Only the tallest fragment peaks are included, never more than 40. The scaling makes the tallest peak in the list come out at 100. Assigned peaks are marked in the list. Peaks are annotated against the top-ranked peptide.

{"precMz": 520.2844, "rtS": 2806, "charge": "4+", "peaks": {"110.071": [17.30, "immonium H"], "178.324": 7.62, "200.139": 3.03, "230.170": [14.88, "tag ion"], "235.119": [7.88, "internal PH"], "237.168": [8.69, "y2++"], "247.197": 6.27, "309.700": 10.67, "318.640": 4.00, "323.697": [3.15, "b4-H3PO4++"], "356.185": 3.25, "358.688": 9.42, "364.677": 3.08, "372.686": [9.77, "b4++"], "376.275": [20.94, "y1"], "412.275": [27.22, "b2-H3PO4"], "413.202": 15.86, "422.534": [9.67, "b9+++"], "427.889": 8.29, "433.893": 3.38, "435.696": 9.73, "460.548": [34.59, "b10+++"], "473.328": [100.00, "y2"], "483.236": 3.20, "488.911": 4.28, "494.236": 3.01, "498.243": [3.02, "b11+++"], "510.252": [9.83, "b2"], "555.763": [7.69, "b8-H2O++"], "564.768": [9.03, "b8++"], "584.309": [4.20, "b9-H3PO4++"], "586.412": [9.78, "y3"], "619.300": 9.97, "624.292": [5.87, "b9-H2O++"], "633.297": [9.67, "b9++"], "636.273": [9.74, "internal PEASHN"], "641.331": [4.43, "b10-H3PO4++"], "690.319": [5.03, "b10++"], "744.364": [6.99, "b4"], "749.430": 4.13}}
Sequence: (tmt)-LS(ph)PHPEASHNLLPK(tmt)
How sure: 99%
Modified residues: a TMT 6/10/11-plex tag on the N-terminus, phosphorylation on S2 and a TMT 6/10/11-plex tag on K14
Calculated mass: 2077.1127 Da
Bonds covered: 8 of 13
Protein match: Microtubule-associated serine/threonine-protein kinase 2 (Mast2, Q60592)
Organism: Mus musculus
Neutral mass: 2077.108 Da
Residues the ladder does not order: L1-S2, P3-H4, P5-S8

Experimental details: The sample analysed here came from Mus musculus. The sample: strain: C57BL/6J; material: quadriceps muscle; extract: TiO2 phosphopeptide enrichment (acetyl-lysine flow-through); sex: female; mixed groups: young, aged, aged + Corylin, pooled reference. Digestion was done with trypsin. Source instrument: Orbitrap Fusion Lumos.